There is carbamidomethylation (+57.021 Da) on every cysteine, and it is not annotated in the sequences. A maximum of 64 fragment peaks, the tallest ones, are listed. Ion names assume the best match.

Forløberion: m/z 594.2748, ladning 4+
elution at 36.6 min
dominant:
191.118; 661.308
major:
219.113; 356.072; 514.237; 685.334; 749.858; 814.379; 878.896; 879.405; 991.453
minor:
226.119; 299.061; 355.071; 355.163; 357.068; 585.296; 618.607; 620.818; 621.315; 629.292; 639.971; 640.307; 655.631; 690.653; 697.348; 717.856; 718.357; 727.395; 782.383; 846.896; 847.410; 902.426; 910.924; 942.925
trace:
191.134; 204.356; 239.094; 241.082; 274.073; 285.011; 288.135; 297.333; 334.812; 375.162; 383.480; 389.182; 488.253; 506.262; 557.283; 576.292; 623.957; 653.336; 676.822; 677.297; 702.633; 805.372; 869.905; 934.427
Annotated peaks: 191.118 a2, 219.113 b2, 226.119 internal PQ, 288.135 b3-H2O, 355.163 internal PQE, 375.162 b4-H2O, 576.292 y10-H2O++, 585.296 y10++, 620.818 y11++, 621.315 y11++ M+1, 653.336 y12-CH4SO++, 661.308 y17+++, 676.822 y12-NH3++, 685.334 y12++, 717.856 y13-CH4SO++, 718.357 y13-CH4SO++ M+1, 749.858 y13++, 782.383 y14-CH4SO++, 805.372 y14-H2O++, 814.379 y14++, 846.896 y15-CH4SO++, 847.410 y7-NH3, 869.905 y15-H2O++, 878.896 y15++, 879.405 y15++ M+1, 910.924 y16-CH4SO++, 934.427 y16-NH3++, 942.925 y16++, 991.453 y17++
Peptide: AFSSPQEEEEAGFTGRRM(ox)NSK (fairly confident)
Chemical formula: C98H152N30O37S; Precursor mass error: +1.9 ppm; Share of listed intensity explained: 66%; Bond coverage: 9 of 20; Protein match: Elongin-A (ELOA, Q14241); Residues: 513-533; Taxon: Homo sapiens; Measured neutral mass: 2373.070 Da

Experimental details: Organism(s): Homo sapiens. Conditions of this sample: strain: U2OS; extract: His10-SUMO-2 conjugate purification (denaturing). Cleavage enzyme: trypsin. The data were collected using HCD fragmentation.